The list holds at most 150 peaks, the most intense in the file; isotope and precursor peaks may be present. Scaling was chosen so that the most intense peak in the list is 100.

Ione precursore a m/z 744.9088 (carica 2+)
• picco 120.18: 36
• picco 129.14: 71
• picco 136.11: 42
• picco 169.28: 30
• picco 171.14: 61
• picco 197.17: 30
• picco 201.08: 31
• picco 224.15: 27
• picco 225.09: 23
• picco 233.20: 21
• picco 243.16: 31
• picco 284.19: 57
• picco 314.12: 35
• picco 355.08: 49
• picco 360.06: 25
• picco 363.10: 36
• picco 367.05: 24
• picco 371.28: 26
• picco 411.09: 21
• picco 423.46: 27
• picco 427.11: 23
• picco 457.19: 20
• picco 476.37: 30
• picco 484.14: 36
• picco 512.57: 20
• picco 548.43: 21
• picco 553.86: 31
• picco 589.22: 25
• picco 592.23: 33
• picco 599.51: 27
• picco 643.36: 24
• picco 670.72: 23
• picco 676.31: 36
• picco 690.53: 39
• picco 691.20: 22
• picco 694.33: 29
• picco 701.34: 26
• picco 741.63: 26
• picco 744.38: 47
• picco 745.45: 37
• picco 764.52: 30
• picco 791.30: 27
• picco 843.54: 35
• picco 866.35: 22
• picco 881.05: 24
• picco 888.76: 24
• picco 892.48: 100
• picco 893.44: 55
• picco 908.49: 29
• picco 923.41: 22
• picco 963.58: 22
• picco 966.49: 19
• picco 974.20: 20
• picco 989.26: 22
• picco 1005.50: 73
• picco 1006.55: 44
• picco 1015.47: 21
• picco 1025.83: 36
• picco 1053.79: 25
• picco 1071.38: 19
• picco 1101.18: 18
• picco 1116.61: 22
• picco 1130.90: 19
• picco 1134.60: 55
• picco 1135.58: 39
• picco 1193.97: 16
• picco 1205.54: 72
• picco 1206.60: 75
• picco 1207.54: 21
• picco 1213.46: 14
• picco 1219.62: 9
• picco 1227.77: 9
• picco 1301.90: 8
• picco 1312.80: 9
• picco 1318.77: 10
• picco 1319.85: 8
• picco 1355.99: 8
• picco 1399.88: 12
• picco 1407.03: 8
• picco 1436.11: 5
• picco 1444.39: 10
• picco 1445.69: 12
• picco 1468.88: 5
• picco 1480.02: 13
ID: AVIAELTDSLLGMR 99%
Modifications: none | Chemical formula: C64H113N17O21S | Precursor error: +0.9 ppm | Intensity explained: 34% | Backbone bonds with an ion: 10 of 13 | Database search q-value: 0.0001 | Order not fixed by the main ion series: A1-V2, G12-R14
Assignments: 171.14 b2 | 284.19 b3 | 355.08 b4 | 363.10 y3 | 476.37 y4 | 484.14 b5 | 589.22 y5 | 676.31 y6 | 791.30 y7 | 892.48 y8 | 893.44 y8 iso1 | 1005.50 y9 | 1006.55 y9 iso1 | 1116.61 y10-H2O | 1134.60 y10 | 1135.58 y10 iso1 | 1205.54 y11 | 1318.77 y12 | 1319.85 y12 iso1

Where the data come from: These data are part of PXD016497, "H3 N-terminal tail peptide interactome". The sample under study is from Xenopus laevis. Conditions of this sample: material: egg extract; extract: biotinylated H3.3 N-terminal tail peptide pull-down, streptavidin beads. The protein sample was treated with trypsin for digestion. The fragmentation method was HCD, and the measurements were made on Orbitrap Fusion. Fragment tolerance: 0.5 m/z.